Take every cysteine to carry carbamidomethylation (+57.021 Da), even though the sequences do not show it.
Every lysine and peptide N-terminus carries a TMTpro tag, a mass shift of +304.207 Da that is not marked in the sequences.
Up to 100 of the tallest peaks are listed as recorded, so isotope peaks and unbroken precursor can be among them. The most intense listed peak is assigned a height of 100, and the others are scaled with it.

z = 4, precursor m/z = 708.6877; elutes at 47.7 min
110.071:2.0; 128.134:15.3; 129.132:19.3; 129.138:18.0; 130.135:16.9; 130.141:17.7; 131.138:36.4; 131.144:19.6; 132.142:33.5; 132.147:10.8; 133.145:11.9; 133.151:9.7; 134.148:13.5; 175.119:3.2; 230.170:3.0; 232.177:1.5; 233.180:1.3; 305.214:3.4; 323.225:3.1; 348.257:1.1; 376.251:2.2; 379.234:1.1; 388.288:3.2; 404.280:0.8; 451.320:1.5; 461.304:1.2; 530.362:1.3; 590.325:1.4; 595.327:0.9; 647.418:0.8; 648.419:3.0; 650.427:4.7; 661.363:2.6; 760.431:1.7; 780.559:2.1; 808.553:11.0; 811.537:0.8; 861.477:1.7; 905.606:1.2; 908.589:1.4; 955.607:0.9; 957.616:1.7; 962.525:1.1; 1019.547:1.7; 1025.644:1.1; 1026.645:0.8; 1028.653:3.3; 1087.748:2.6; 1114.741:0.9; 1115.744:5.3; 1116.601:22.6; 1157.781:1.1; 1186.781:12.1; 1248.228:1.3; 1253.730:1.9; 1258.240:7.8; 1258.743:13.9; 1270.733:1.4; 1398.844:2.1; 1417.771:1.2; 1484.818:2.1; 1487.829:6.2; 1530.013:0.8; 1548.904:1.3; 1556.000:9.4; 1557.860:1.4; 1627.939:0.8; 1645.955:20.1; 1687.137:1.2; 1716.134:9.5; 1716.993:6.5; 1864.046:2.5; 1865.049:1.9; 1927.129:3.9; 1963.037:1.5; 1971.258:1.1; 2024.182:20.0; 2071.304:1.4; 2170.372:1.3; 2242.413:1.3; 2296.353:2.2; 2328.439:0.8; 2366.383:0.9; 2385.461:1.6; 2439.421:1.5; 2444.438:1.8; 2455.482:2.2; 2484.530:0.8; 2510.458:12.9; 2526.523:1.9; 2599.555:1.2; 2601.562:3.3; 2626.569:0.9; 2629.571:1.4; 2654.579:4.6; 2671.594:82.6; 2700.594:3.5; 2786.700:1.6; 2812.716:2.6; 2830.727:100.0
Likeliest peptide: AKPPLAPKPGTTVASGVTAR
How sure: very high, 99%
Modified residues: only the fixed ones | Precursor mass error: +0.1 ppm | Cleavages seen: 14 of 19 | Source protein: TBC1 domain family, member 10b (Predicted) (Tbc1d10b, A6I9M3) | Position in protein: 150-169 | Specificity: one end was not made by the enzyme
Fragment annotation: y1 at 175.119, y6 at 590.325, y7 at 661.363, y8 at 760.431, y9 at 861.477, y10 at 962.525, y11 at 1019.547, y12 at 1116.601, y13 at 1548.904, y14 at 1645.955, y15 at 1716.993, y17 at 1927.129, y18 at 2024.182, b1 at 376.251, b2 at 808.553, b3 at 905.606, b5 at 1115.744, b6 at 1186.781, b8 at 1716.134, b11 at 1971.258, b14 at 2242.413, y14-H2O at 1627.939, a1 at 348.257, a2 at 780.559, a5 at 1087.748, PPLA internal at 379.234, PLAPK internal at 811.537, PPLAPK internal at 908.589, tag ion at 305.214, reporter ion at 128.134, reporter ion at 129.132, reporter ion at 129.138, reporter ion at 130.135, reporter ion at 130.141, reporter ion at 131.138, reporter ion at 131.144, reporter ion at 132.142, reporter ion at 132.147, reporter ion at 133.145, reporter ion at 133.151, reporter ion at 134.148

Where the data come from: This one is from Rattus norvegicus. Recorded for this sample: material: hippocampus; time: aged (70 weeks old at start); tmt mix: ethanol gavage and water gavage rats; fraction: 24. Protein digestion was performed with trypsin. Data acquired on Q Exactive HF.